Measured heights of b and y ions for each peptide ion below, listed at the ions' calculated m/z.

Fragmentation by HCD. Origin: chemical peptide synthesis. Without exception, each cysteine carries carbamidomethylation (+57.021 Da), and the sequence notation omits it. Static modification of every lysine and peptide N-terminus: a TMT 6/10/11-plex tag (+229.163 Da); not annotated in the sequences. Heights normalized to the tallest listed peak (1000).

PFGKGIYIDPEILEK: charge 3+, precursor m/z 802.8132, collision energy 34
376.28 (90) = y1
444.79 (20) = b4++
473.30 (20) = b5++
474.29 (20) = b2
479.29 (30) = y6++
505.32 (80) = y2
529.84 (110) = b6++
611.37 (160) = b7++
618.40 (100) = y3
667.92 (100) = b8++
725.43 (1000) = b9++
731.49 (50) = y4
773.96 (10) = b10++
838.48 (70) = b11++
860.53 (10) = y5
895.02 (30) = b12++
951.56 (10) = b13++
957.58 (280) = y6
967.07 (10) = y13++
1016.08 (10) = b14++
1072.61 (30) = y7
1449.85 (10) = b9

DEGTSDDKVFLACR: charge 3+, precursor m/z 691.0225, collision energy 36
175.12 (760) = y1
335.15 (80) = y2
345.20 (310) = b1
406.19 (90) = y3
474.24 (230) = b2
519.27 (110) = y4
531.26 (100) = b3
561.84 (1000) = y7++
619.35 (900) = y8++
632.31 (110) = b4
653.83 (390) = b8++
666.34 (190) = y5
676.86 (40) = y9++
703.36 (490) = b9++
719.34 (50) = b5
720.38 (90) = y10++
765.41 (140) = y6
776.90 (450) = b10++
799.41 (180) = y12++
833.44 (370) = b11++
834.37 (500) = b6
863.94 (260) = y13++
868.96 (260) = b12++
948.97 (420) = b13++
949.39 (650) = b7

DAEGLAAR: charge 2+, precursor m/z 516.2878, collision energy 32
175.12 (1000) = y1
246.16 (50) = y2
317.19 (30) = y3
345.20 (370) = b1
416.23 (100) = b2
487.30 (440) = y5
545.28 (350) = b3
602.30 (370) = b4
616.34 (90) = y6
687.38 (720) = y7
715.38 (600) = b5
786.42 (770) = b6
857.46 (460) = b7

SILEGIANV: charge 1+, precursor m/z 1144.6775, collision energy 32
232.13 (20) = y2
303.17 (20) = y3
317.20 (340) = b1
430.29 (620) = b2
543.37 (600) = b3
672.41 (760) = b4
715.40 (10) = y7
729.43 (1000) = b5
842.52 (670) = b6
913.56 (370) = b7
1027.60 (180) = b8

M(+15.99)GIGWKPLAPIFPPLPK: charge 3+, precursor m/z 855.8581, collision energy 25
390.76 (375) = y5++
473.33 (250) = y2
574.34 (125) = b6++
683.47 (125) = y4
714.93 (750) = b9++
780.52 (625) = y5
819.99 (250) = b11++
893.53 (1000) = b12++
927.59 (125) = y6
1137.72 (375) = y8

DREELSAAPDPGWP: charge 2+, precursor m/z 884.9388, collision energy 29
116.07 (30) = y1
302.15 (30) = y2
345.20 (20) = b1
456.22 (120) = y4
515.77 (20) = b7++
551.29 (100) = b8++
599.82 (20) = b9++
657.33 (1000) = b10++
668.30 (20) = y6
705.86 (20) = b11++
734.37 (270) = b12++
759.38 (10) = b4
827.41 (300) = b13++
872.47 (10) = b5
959.50 (10) = b6
1030.54 (30) = b7
1101.57 (120) = b8
1313.65 (210) = b10
1467.73 (70) = b12

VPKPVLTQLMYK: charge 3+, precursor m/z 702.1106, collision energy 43
329.24 (1000) = b1
376.28 (890) = y1
392.28 (270) = b3++
426.29 (30) = b2
440.80 (30) = b4++
490.34 (330) = b5++
539.34 (460) = y2
546.88 (190) = b6++
597.40 (150) = b7++
661.43 (180) = b8++
670.38 (340) = y3
717.98 (50) = b9++
783.46 (170) = y4
840.02 (30) = y10++
888.55 (90) = y11++
911.52 (60) = y5
1012.57 (90) = y6
1125.65 (50) = y7
1321.78 (90) = y9

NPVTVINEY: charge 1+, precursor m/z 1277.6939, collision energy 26
344.21 (370) = b1
441.27 (40) = b2
538.25 (10) = y4
540.33 (400) = b3
641.38 (490) = b4
740.45 (970) = b5
853.53 (1000) = b6
934.49 (270) = y8
967.58 (380) = b7
1096.62 (680) = b8